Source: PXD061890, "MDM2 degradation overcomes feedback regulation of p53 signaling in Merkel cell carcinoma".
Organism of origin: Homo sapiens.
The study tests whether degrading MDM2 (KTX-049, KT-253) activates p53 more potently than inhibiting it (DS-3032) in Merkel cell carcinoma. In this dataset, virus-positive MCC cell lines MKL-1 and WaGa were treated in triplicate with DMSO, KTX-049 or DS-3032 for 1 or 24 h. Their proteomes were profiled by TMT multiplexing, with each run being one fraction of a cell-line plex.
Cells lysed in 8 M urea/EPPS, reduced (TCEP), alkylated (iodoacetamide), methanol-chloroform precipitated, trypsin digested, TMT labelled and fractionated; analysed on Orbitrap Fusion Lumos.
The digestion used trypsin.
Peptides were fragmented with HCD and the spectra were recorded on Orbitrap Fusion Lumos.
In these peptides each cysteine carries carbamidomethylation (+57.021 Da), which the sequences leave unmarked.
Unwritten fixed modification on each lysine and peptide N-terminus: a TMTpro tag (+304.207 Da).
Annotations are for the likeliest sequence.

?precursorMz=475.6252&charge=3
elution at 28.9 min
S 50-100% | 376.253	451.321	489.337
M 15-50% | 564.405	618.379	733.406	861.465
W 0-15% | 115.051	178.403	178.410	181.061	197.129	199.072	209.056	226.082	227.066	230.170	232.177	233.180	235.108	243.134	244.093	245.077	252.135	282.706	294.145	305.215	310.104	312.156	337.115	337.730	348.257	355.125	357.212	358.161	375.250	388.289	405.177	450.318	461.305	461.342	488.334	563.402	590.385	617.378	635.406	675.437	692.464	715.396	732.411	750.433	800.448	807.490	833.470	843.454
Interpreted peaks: 451.321: y1 +K, 564.405: y2 +L, 282.706: y2^2+, 692.464: y3 +Q, 807.490: y4 +D, 376.253: b1 +A, 489.337: b2 +I, 618.379: b3 +E, 733.406: b4 +D, 861.465: b5 +Q, 675.437: y3-NH3, 715.396: b4-H2O, 843.454: b5-H2O, 348.257: a1, 461.342: a2, 590.385: a3, 833.470: a5, 227.066: internal ED-H2O, 243.134: internal IE, 244.093: internal DQ, 245.077: internal ED, 358.161: internal IED, 305.215: tag ion
Sequence: AIEDQLK
P(correct): 99%
Modified residues: only the fixed ones | Elemental formula: C51[13C]14H111N11[15N]4O19 | Theoretical neutral mass: 1423.8532 Da | Backbone bonds with an ion: 6 of 6 | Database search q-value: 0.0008 | Neutral mass: 1423.854 Da